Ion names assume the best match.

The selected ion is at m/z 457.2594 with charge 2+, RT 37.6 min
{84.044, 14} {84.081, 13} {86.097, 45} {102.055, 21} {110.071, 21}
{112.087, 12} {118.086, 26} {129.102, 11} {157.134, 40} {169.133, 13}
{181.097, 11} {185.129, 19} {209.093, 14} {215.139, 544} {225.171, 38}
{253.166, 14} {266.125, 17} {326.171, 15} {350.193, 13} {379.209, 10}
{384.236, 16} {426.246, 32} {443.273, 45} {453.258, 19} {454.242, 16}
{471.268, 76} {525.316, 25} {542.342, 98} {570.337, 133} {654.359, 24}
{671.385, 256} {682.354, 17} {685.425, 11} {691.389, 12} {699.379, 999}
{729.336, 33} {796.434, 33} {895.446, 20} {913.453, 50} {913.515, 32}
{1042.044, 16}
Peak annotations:
* 118.086 = y(1) +V
* 215.139 = y(2) +P
* 384.236 = b(3) +RLN
* 471.268 = b(4) +S
* 570.337 = b(5) +V
* 699.379 = b(6) +E
* 350.193 = b(6)++
* 796.434 = b(7) +P
* 326.171 = y(3)-H2O
* 253.166 = b(2)-NH3
* 453.258 = b(4)-H2O
* 454.242 = b(4)-NH3
* 682.354 = b(6)-NH3
* 443.273 = a(4)
* 542.342 = a(5)
* 671.385 = a(6)
* 913.515 = precursor
* 84.044 = imm E-H2O
* 86.097 = imm L/I
* 102.055 = imm E
* 112.087 = imm R-NH3
Assignment: RLNSVEPV (99%)
Chemical formula: C39H68N12O13
Calculated mass: 912.5029 Da
Mass error: +1.5 ppm
Protein match: tRNA pseudouridine synthase-like 1 (PUSL1, Q8N0Z8)
Order not shown by the fragments: R1-N3

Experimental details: Organism(s): Homo sapiens. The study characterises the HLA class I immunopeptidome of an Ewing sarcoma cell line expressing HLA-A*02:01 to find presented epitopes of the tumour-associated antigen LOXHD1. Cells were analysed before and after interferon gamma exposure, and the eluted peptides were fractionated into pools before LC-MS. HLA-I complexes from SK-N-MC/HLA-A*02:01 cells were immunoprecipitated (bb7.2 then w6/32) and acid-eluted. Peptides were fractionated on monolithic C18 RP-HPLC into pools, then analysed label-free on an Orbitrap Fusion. Sample conditions: run type: fraction series; strain: SK-N-MC expressing HLA-A*02:01; material: cells; health: Ewing sarcoma; treatment: untreated; extract: HLA class I peptides (bb7.2 immunoprecipitation); fraction: 3. There was no protease digestion in this experiment. Which instrument? Orbitrap Fusion.